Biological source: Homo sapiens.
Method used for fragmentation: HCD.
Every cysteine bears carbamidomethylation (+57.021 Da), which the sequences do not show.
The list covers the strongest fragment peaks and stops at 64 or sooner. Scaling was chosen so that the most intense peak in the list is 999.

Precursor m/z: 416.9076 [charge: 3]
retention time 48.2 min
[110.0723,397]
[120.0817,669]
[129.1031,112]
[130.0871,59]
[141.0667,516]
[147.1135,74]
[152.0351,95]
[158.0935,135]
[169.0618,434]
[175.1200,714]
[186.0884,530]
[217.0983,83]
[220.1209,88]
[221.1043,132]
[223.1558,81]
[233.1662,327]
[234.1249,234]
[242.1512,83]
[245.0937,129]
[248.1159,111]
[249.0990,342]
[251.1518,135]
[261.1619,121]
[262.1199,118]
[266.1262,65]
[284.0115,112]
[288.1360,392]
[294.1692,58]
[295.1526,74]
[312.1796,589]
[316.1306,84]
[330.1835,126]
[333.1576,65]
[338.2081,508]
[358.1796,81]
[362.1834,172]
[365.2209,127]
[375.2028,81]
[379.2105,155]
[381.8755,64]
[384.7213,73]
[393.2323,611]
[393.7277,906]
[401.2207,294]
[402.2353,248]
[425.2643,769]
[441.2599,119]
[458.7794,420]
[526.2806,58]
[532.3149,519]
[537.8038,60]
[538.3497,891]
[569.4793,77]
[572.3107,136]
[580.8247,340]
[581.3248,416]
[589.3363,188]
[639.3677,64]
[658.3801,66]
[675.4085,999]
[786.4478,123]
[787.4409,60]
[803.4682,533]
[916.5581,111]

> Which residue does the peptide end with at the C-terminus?
That is arginine (R).

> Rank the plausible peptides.
ANFLQHLLHR (prob. 0.99)

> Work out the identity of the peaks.
675.4085 → y5
393.7277 → y6-NH3++
538.3497 → y4
425.2643 → y3
175.1200 → y1
120.0817 → imm F
312.1796 → y2
803.4682 → y6
186.0884 → b2
532.3149 → y8++
338.2081 → y5++
169.0618 → b2-NH3
458.7794 → y7++
581.3248 → y9-NH3++ M+1
110.0723 → imm H
580.8247 → y9-NH3++
402.2353 → y6++
234.1249 → int NF-CO
589.3363 → y9++
379.2105 → int LQH
158.0935 → a2
251.1518 → int HL
786.4478 → y6-NH3
261.1619 → y4-NH3++
262.1199 → int NF
916.5581 → y7
316.1306 → b3-NH3
242.1512 → int LQ
375.2028 → int NFL
223.1558 → int HL-CO
295.1526 → y2-NH3
658.3801 → y5-NH3
333.1576 → b3
266.1262 → int QH
537.8038 → b9++
294.1692 → y2-H2O
526.2806 → int FLQH

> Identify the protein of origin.
E3 ubiquitin-protein ligase RNF166 (RNF166, Q96A37), residues 198 to 207.